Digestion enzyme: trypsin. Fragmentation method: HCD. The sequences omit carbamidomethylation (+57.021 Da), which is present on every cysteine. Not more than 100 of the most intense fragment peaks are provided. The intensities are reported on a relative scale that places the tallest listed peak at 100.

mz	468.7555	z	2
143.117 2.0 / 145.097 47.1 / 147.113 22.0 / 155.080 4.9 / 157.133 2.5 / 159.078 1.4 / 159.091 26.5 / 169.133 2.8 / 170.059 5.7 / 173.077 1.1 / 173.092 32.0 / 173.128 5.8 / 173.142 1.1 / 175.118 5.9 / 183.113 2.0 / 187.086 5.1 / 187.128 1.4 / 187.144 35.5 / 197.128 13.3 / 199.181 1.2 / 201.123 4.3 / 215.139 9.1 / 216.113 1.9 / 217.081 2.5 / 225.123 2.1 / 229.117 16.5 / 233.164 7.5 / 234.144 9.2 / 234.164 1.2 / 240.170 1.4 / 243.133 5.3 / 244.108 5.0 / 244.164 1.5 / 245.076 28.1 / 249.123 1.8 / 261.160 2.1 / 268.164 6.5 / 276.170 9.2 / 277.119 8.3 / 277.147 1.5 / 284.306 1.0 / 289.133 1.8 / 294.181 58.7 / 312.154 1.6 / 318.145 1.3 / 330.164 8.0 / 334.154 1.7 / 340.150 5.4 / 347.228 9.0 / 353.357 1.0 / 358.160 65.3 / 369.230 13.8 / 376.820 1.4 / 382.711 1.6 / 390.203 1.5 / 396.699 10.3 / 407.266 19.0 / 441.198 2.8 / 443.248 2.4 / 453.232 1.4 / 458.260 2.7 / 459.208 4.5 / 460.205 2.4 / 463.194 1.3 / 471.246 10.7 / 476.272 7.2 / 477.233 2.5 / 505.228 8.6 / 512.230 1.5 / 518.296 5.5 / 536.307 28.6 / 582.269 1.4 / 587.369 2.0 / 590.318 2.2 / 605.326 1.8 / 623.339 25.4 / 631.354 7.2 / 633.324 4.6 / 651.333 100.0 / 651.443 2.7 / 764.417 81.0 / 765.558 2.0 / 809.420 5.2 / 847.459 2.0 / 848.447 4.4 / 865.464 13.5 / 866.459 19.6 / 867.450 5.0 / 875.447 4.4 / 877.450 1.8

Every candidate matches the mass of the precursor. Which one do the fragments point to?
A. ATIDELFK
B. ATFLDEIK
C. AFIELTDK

Chosen: A (ATIDELFK).

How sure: near certain
Peak identities: 147.113 [y1], 294.181 [y2], 407.266 [y3], 536.307 [y4], 651.333 [y5], 764.417 [y6], 382.711 [y6++], 865.464 [y7], 173.092 [b2], 276.170 [y2-H2O], 518.296 [y4-H2O], 633.324 [y5-H2O], 847.459 [y7-H2O], 155.080 [b2-H2O], 268.164 [b3-H2O], 512.230 [b5-H2O], 145.097 [a2], 187.144 [internal-TI-CO], 197.128 [internal-TI-H2O], 201.123 [internal-ID-CO], 215.139 [internal-TI], 217.081 [internal-DE-CO], 225.123 [internal-EL-H2O], 229.117 [internal-ID], 233.164 [internal-LF-CO], 243.133 [internal-EL], 245.076 [internal-DE], 261.160 [internal-LF], 312.154 [internal-TID-H2O], 330.164 [internal-TID], 340.150 [internal-IDE-H2O], 358.160 [internal-IDE], 390.203 [internal-ELF], 459.208 [internal-TIDE], 471.246 [internal-IDEL], 505.228 [internal-DELF]
Another precursor seems to contribute: AGWFELSK/2 at m/z 469.24, with 234.144 [y2], 347.228 [y3], 476.272 [y4], 623.339 [y5], 809.420 [y6]